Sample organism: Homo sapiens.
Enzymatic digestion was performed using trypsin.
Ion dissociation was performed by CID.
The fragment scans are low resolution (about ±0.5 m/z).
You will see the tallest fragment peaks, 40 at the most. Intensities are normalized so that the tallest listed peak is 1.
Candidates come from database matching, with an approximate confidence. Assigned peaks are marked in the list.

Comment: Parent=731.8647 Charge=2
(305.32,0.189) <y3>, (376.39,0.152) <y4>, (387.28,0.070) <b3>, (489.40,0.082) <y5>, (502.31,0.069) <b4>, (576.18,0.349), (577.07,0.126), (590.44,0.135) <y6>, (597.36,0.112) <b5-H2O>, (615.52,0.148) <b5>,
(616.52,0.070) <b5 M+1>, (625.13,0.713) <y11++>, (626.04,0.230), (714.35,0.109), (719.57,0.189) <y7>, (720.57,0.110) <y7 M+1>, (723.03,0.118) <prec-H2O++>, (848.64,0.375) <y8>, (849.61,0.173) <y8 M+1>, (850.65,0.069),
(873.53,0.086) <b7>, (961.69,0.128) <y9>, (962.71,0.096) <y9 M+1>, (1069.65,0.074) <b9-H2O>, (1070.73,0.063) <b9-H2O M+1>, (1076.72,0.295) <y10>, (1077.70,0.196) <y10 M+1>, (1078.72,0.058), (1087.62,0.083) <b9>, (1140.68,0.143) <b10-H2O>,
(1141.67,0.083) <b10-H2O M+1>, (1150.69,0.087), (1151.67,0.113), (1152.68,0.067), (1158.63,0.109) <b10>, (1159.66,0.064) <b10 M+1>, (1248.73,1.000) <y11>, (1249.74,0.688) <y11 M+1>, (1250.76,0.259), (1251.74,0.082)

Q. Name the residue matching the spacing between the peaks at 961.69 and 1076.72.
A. Measured gap 115.03 versus residue mass 115.03: a match to aspartate (D).

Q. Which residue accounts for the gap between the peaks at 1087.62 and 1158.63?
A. The peaks are 71.01 apart, matching alanine (A) with residue mass 71.04.

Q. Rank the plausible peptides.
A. TID[Carbamidomethyl]DLEETLASAK
How sure: probable, 85%

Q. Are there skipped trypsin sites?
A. No site was missed.

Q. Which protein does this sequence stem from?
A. Isoform 2 of Tropomyosin beta chain (TPM2, P07951-2), residues 252 to 264; it is shared, with other genes numbering 1.

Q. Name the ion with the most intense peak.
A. m/z: 1248.73 | Ion: y11 | Description: the last 11 residues (DDLEETLASAK), charge 1+

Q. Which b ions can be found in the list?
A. b3, b4, b5, b7, b9 and b10.